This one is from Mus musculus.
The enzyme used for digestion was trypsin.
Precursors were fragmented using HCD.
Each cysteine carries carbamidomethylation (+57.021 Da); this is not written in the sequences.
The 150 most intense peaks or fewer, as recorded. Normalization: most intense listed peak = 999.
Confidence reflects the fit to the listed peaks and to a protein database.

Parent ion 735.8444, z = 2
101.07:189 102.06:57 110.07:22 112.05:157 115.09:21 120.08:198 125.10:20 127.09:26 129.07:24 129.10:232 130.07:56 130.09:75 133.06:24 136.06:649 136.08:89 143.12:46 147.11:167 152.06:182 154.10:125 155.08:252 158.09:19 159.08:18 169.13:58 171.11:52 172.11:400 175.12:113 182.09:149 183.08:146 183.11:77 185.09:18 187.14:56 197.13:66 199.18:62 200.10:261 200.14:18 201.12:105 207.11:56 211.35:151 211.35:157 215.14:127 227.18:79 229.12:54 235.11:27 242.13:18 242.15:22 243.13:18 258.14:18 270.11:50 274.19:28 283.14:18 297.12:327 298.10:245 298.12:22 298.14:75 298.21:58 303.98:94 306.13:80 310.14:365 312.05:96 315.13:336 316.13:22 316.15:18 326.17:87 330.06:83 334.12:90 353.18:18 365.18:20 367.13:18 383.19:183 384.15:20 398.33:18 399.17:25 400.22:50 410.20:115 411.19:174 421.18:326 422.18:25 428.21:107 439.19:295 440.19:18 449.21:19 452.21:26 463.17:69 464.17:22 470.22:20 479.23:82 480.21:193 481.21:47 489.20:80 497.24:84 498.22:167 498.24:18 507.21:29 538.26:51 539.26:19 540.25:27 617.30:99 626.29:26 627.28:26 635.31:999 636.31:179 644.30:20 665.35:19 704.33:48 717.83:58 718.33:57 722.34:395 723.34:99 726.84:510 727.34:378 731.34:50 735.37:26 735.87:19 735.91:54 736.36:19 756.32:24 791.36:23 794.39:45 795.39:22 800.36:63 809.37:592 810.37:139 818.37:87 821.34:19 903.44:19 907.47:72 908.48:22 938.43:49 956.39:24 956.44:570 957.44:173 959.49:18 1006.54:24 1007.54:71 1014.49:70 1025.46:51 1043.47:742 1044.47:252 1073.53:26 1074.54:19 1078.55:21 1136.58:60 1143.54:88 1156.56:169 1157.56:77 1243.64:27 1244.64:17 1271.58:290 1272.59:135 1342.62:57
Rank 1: QADLSFSSPVEM[Dioxidation]K (highly likely)
Modified residues: dioxidation on M12
Intensity explained: 70%
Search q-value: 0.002
Organism: Mus musculus
Measured neutral mass: 1469.674 Da
Residues the ladder does not order: none
Explained peaks: y5 = 635.31 | y9 = 1043.47 | y7 = 809.37 | y8 = 956.44 | precursor-H2O++ = 726.84 | a2 = 172.11 | y6 = 722.34 | precursor-H2O++ 13C = 727.34 | y2 = 310.14 | b3 = 315.13 | b3-H2O = 297.12 | y3-H2O = 421.18 | y3 = 439.19 | y11 = 1271.58 | b2 = 200.10 | y9 13C = 1044.47 | b3-NH3 = 298.10 | y1-H2O = 129.10 | imm F = 120.08 | a1 = 101.07 | y5 13C = 636.31 | b4-NH3 = 411.19 | y8 13C = 957.44 | y10 = 1156.56 | y1 = 147.11 | b5-NH3 = 498.22 | b2-H2O = 182.09 | b2-NH3 = 183.08 | y7 13C = 810.37 | y11 13C = 1272.59 | b4-H2O = 410.20 | b4 = 428.21 | internal LS = 201.12 | y5-H2O = 617.30 | y6 13C = 723.34 | b11-H2O = 1143.54 | internal PVE = 326.17 | b8-H2O = 818.37 | b5-H2O = 497.24 | internal PVEM[Dioxidation] = 489.20 | internal LS-H2O = 183.11 | y10 13C = 1157.56 | internal DLS-H2O = 298.14 | y1-NH3 = 130.09 | b10-H2O = 1014.49 | internal PV = 197.13 | internal PV-CO = 169.13 | imm E = 102.06 | y12 = 1342.62 | internal SF-CO = 207.11 | internal DL = 229.12 | y9-H2O = 1025.46 | y4 = 538.26 | b7-H2O = 731.34 | a4 = 400.22 | y8-H2O = 938.43 | y6-H2O = 704.33 | internal SF = 235.11 | y3-H2O 13C = 422.18 | y7-H2O = 791.36 | b3 13C = 316.13 | b3-H2O 13C = 298.12 | b6-H2O = 644.30 | y4 13C = 539.26 | internal DLS = 316.15 | y3 13C = 440.19 | b5-H2O 13C = 498.24 | internal SP = 185.09